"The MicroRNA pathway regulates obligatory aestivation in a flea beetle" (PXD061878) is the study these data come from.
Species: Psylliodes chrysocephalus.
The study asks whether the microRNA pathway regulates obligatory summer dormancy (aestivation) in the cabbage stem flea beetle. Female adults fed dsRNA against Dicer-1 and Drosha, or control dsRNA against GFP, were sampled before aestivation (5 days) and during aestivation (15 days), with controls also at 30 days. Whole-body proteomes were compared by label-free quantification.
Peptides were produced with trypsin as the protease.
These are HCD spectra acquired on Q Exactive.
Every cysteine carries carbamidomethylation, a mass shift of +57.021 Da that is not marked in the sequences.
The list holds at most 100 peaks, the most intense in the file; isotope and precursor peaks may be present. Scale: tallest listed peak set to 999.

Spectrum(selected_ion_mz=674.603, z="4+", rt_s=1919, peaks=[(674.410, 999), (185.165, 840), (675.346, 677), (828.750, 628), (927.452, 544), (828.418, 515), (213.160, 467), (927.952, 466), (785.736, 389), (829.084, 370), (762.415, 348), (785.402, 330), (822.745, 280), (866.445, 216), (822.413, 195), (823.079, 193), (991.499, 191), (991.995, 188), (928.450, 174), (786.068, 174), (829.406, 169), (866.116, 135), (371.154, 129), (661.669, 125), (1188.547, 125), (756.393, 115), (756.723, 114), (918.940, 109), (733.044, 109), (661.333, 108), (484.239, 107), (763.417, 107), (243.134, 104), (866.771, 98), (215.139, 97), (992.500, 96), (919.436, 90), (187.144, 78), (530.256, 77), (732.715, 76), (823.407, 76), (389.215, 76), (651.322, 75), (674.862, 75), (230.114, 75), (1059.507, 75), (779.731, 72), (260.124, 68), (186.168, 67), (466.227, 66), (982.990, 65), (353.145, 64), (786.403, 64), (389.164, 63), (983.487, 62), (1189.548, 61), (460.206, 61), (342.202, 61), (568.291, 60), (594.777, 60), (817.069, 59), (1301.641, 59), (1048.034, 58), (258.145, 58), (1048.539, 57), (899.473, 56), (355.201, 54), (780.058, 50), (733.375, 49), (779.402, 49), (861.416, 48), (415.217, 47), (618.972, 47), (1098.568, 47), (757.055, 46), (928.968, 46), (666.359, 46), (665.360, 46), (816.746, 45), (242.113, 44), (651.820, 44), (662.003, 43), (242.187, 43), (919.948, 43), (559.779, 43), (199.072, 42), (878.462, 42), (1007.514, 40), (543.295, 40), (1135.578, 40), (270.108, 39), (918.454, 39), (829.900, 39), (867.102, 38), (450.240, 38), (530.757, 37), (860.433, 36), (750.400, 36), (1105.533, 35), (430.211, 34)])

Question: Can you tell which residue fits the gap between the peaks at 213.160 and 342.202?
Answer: Difference 129.042, in line with glutamate (E) (residue mass 129.043).

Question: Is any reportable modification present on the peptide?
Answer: No, there is none to report.

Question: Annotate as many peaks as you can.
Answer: 389.215 (y3 +NQK), 665.360 (y5 +YL), 762.415 (y6 +P), 899.473 (y7 +H), 450.240 (y7^2+), 1059.507 (y8 +C), 530.256 (y8^2+), 1188.547 (y9 +E), 594.777 (y9^2+), 1301.641 (y10 +I), 651.322 (y10^2+), 927.452 (y15^2+), 991.499 (y16^2+ +K), 661.333 (y16^3+), 1048.034 (y17^2+ +I), 1098.568 (y18^2+ +T), 732.715 (y18^3+), 756.393 (y19^3+ +A), 785.402 (y20^3+ +S), 828.418 (y21^3+ +E), 866.116 (y22^3+ +L), 213.160 (b2 +VL), 342.202 (b3 +E), 258.145 (y2-17), 918.454 (y15-18^2+), 918.940 (y15-17^2+), 982.990 (y16-17^2+), 1007.514 (b18-17^2+), 185.165 (a2), 187.144 (int TI-28), 215.139 (int TI), 242.113 (int SAT-18), 242.187 (int IK), 243.134 (int LE), 260.124 (int SAT), 389.164 (int ESAT), 666.359 (int PVNNQI), 186.168 (a2 13C), 530.757 (y8^2+ 13C), 651.820 (y10^2+ 13C), 661.669 (y16^3+ 13C), 662.003 (y16^3+ 13C2), 733.044 (y18^3+ 13C), 733.375 (y18^3+ 13C2), 756.723 (y19^3+ 13C), 757.055 (y19^3+ 13C2), 763.417 (y6 13C), 785.736 (y20^3+ 13C), 786.068 (y20^3+ 13C2), 786.403 (y20^3+ 13C3), 828.750 (y21^3+ 13C), 829.084 (y21^3+ 13C2), 866.445 (y22^3+ 13C), 866.771 (y22^3+ 13C2), 867.102 (y22^3+ 13C3), 919.436 (y15-17^2+ 13C), 927.952 (y15^2+ 13C), 928.450 (y15^2+ 13C2), 983.487 (y16-17^2+ 13C), 991.995 (y16^2+ 13C), 992.500 (y16^2+ 13C2), 1048.539 (y17^2+ 13C), 1189.548 (y9 13C)

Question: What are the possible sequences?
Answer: VLESATIKPVNNQIECHPYLNQK
Confidence: 99%
Lower-ranked matches: nothing close

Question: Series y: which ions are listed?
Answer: y3, y5, y6, y7, y8, y9, y10, y15, y16, y17, y18, y19, y20, y21 and y22.

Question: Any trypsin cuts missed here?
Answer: Count: 0.

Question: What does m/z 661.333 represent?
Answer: The signal at m/z 661.333 is annotated y16^3+: the last 16 residues (KPVNNQIECHPYLNQK), charge 3+.